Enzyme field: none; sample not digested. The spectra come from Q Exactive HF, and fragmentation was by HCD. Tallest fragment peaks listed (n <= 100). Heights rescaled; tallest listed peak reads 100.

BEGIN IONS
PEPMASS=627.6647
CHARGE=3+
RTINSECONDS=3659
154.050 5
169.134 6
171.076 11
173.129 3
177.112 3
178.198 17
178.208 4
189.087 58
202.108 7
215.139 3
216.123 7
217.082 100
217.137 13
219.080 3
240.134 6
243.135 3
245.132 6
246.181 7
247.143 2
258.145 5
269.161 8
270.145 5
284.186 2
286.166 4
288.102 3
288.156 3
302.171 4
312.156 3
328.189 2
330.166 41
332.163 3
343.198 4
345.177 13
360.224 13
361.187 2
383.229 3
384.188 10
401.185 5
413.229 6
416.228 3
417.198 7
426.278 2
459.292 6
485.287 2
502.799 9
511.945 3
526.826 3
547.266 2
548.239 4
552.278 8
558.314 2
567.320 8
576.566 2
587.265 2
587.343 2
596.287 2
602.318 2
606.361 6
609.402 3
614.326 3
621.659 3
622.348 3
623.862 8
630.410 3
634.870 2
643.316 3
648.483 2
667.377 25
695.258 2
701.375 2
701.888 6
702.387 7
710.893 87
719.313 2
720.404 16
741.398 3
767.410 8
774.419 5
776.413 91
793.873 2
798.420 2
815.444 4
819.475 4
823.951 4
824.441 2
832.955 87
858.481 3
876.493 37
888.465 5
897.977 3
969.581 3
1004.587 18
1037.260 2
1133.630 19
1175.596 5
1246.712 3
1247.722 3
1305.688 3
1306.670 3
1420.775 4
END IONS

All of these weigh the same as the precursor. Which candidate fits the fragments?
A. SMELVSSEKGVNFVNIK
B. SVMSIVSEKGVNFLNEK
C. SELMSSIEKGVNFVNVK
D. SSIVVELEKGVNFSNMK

Candidate C, SELMSSIEKGVNFVNVK.

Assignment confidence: very strong, 99%
Peak assignments: 189.087 -> a2+; 215.139 -> int EL-CO; 217.082 -> b2+; 217.137 -> int LM-CO; 219.080 -> int MS; 240.134 -> int EK-H2O; 243.135 -> int EL; 245.132 -> int LM; 246.181 -> y2+; 247.143 -> int FV; 258.145 -> int EK; 270.145 -> int SSI-H2O; 288.156 -> int SSI; 302.171 -> a3+; 312.156 -> b3-H2O+; 330.166 -> b3+; 332.163 -> int LMS; 343.198 -> y3-NH3+; 360.224 -> y3+; 361.187 -> int VNF; 417.198 -> int SSIE; 459.292 -> y4+; 502.799 -> y9++; 548.239 -> b5+; 558.314 -> y10-H2O++; 567.320 -> y10++; 606.361 -> y5+; 621.659 -> precursor-H2O+++; 623.862 -> y11++; 667.377 -> y12++; 701.888 -> y13-H2O++; 702.387 -> y13-H2O++ 13C; 710.893 -> y13++; 720.404 -> y6+; 767.410 -> y14-H2O++; 776.413 -> y14++; 819.475 -> y7+; 823.951 -> y15-H2O++; 824.441 -> y15-NH3++; 832.955 -> y15++; 876.493 -> y8+; 888.465 -> y16-H2O++; 1004.587 -> y9+; 1133.630 -> y10+; 1246.712 -> y11+; 1247.722 -> y11+ 13C; 1420.775 -> y13+